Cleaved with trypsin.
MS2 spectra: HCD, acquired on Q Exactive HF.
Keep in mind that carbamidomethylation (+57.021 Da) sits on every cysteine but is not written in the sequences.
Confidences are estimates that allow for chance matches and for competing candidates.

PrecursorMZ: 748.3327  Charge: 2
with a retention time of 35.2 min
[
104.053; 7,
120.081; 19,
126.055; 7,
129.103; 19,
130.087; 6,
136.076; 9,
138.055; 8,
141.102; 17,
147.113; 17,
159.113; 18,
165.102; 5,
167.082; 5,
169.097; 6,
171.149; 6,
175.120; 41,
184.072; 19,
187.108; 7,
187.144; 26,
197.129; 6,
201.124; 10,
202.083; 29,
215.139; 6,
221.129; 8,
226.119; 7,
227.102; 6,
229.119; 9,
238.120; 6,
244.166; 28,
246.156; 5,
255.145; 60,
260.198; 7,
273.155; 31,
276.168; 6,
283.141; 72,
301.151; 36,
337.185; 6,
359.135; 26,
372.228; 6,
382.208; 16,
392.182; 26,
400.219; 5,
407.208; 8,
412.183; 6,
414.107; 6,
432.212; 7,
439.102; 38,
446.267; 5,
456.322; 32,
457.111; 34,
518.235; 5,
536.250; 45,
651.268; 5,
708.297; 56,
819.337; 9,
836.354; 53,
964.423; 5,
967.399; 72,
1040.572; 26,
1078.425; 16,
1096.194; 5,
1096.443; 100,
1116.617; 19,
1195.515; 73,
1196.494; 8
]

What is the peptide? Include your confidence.
GGSVVEMQGDEMTR 0.99

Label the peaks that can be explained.
imm M 104.05, SV-28 internal 159.11, SV-18 internal 169.10, y1 175.12, b3-18 184.07, SV internal 187.11, VE-28 internal 201.12, b3 202.08, VE internal 229.12, a4 273.16, y2 276.17, b4-18 283.14, b4 301.15, b5-18 382.21, b5 400.22, y3 407.21, y4-18 518.24, y4 536.25, y6 708.30, y7-17 819.34, y7 836.35, y8 967.40, y9-18 1078.43, y9 1096.44, y10 1195.52

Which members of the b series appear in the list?
b3, b4 and b5.

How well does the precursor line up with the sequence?
Theoretical m/z = 748.3294, thus error = +4.4 ppm.

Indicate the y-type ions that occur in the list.
y1, y2, y3, y4, y6, y7, y8, y9 and y10.